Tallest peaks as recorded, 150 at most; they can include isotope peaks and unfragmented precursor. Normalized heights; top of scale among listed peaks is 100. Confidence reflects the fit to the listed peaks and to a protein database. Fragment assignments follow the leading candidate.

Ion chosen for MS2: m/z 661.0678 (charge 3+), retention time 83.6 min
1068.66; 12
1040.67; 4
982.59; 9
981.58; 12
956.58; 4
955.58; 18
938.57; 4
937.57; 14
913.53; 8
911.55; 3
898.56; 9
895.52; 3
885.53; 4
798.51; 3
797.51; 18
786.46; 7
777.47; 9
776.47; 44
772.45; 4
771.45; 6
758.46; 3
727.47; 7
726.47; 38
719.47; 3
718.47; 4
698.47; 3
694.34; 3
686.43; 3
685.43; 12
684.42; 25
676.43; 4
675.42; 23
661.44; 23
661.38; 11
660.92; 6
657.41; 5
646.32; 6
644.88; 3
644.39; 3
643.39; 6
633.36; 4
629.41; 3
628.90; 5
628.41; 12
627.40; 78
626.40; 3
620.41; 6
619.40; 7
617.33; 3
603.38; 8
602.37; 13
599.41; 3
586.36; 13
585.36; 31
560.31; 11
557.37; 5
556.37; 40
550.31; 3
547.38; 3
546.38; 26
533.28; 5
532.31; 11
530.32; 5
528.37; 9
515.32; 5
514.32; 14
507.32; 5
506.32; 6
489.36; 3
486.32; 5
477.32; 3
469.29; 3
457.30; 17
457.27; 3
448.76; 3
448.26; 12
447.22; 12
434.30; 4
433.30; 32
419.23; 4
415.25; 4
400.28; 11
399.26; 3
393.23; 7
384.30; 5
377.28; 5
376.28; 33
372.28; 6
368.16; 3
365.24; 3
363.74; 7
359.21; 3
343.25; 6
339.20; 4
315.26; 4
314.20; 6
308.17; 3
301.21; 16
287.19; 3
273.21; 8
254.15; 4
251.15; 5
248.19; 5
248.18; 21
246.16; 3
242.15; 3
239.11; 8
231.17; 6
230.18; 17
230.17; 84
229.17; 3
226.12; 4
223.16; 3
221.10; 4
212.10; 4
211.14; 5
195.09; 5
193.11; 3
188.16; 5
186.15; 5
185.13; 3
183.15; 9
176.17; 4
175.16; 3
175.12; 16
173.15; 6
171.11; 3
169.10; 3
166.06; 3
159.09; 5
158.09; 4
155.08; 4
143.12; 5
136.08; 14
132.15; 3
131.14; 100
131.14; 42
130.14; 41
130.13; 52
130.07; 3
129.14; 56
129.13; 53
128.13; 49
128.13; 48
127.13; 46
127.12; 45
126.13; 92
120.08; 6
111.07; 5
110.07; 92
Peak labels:
ion	m/z
y1 +K(tmt)	376.28
y2 +G	433.30
y3 +L	546.38
y4 +E	675.42
y5 +T	776.47
y6 +H	913.53
y6²⁺	457.27
b1 +(tmt)-A	301.21
b2 +V	400.28
b3 +G	457.30
b4 +V	556.37
b5 +A	627.40
b6 +V	726.47
b7 +A	797.51
b8 +T	898.56
b9 +G	955.58
b10 +L	1068.66
y3-H2O	528.37
y4-H2O	657.41
y5-H2O	758.46
y6-H2O	895.52
y6-H2O²⁺	448.26
b9-H2O	937.57
b12-H2O²⁺	644.88
a1	273.21
a2	372.28
a5	599.41
a6	698.47
a10	1040.67
int. VA-CO	143.12
int. VA	171.11
int. HT-H2O	221.10
int. LH-CO	223.16
int. HT	239.11
int. AVA	242.15
int. LH	251.15
int. GLH	308.17
int. HTE	368.16
H immonium	110.07
intact tag	230.17
reporter	126.13
reporter	127.12
reporter	127.13
reporter	128.13
reporter	128.13
reporter	129.13
reporter	129.14
reporter	130.13
reporter	130.14
reporter	131.14
reporter	131.14
H immonium isotope	111.07
reporter isotope	132.15
intact tag isotope	231.17
y1 isotope	377.28
y2 isotope	434.30
y6-H2O²⁺ isotope	448.76
y3 isotope	547.38
b4 isotope	557.37
b5 isotope	628.41
b5 2nd isotope	629.41
y4 isotope	676.43
b6 isotope	727.47
y5 isotope	777.47
b7 isotope	798.51
b9-H2O isotope	938.57
b9 isotope	956.58
What it could be:
- (tmt)-AVGVAVATGLHTELGK(tmt) - near certain, 99%
Modifications: a TMT 6/10/11-plex tag on the N-terminus and a TMT 6/10/11-plex tag on K16
Chemical formula: C83[13C]8H155N21[15N]2O25
Calculated mass: 1980.1774 Da
Precursor mass error: +2.1 ppm
Bond coverage: 15 of 15
Protein's organism: Homo sapiens

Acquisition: Species sampled: Homo sapiens. Human cells were infected with SARS-CoV-2 and their proteome and translatome were profiled at 2, 6, 10 and 24 hours after infection. Samples were multiplexed with TMT labelling, with a bridge channel of control sample, and the pooled multiplex was fractionated by high-pH reversed-phase chromatography. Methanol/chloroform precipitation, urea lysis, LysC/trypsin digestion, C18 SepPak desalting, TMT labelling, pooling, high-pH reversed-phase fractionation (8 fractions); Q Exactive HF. Recorded for this sample: run type: fraction series; material: cells; fraction: 6. Digestion protease: trypsin. The instrument was Q Exactive HF, and the fragmentation method was HCD.